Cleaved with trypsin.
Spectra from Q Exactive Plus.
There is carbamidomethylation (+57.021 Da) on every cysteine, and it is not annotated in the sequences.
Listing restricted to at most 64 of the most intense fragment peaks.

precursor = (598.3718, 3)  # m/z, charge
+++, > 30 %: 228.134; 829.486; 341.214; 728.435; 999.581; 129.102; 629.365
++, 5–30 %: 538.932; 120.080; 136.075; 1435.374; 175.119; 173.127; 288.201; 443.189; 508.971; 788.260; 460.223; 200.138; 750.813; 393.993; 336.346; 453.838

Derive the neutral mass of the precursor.
Taking the proton mass 1.00728 off the m/z and then multiplying by 3 gives 1792.094 Da.

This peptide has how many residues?
Residue count: 16.

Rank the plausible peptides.
LNILNLLGITVNLNLR
Confidence in the match: very strong, 99%

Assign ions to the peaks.
175.119 (y1); 288.201 (y2); 629.365 (y5); 728.435 (y6); 829.486 (y7); 999.581 (y9); 228.134 (b2); 341.214 (b3); 200.138 (a2)

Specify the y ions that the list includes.
y1, y2, y5, y6, y7 and y9.

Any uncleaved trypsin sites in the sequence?
Missed cleavages: none.

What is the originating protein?
Bifunctional inhibitor/lipid-transfer protein/seed storage 2S albumin superfamily protein (At4g22513, A8MQX6), residues 80 to 95; the same sequence is also encoded elsewhere (other genes: 1).

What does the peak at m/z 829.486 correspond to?
That's y7 at m/z 829.486, in other words the last 7 residues (TVNLNLR), charge 1+.